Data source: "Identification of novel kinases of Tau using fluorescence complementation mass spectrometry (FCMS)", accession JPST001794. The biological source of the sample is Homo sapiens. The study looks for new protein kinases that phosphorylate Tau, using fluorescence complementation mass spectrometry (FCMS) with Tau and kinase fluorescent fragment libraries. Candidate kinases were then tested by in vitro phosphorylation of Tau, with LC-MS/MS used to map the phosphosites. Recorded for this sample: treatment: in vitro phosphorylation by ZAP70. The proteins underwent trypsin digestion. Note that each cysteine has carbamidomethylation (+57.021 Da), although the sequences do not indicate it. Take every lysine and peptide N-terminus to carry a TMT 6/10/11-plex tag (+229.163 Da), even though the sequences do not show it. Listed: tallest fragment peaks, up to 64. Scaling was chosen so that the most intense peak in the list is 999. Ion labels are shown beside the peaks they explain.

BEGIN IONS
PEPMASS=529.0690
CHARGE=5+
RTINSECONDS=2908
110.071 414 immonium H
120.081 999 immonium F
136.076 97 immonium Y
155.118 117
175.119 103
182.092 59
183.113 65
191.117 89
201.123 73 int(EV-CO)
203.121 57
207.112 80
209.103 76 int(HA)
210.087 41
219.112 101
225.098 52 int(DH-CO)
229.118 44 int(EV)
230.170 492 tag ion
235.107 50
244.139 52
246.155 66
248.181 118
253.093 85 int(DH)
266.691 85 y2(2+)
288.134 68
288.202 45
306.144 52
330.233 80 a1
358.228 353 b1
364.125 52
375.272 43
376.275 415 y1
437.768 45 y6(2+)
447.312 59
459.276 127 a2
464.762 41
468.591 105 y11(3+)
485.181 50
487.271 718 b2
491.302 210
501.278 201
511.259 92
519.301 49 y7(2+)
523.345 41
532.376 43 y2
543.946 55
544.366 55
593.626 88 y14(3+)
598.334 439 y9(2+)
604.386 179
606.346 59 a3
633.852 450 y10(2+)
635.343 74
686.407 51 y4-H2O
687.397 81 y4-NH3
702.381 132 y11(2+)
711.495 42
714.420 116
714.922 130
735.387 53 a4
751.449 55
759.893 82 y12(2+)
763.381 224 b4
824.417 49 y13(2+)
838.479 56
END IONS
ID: QEFEVMEDHAGTYGLGDRK as its M+1 isotope (99%)
Modifications: only the fixed ones; Theoretical neutral mass: 2639.3055 Da; Taxon: Homo sapiens; Neutral mass: 2640.309 Da (M+1 peak)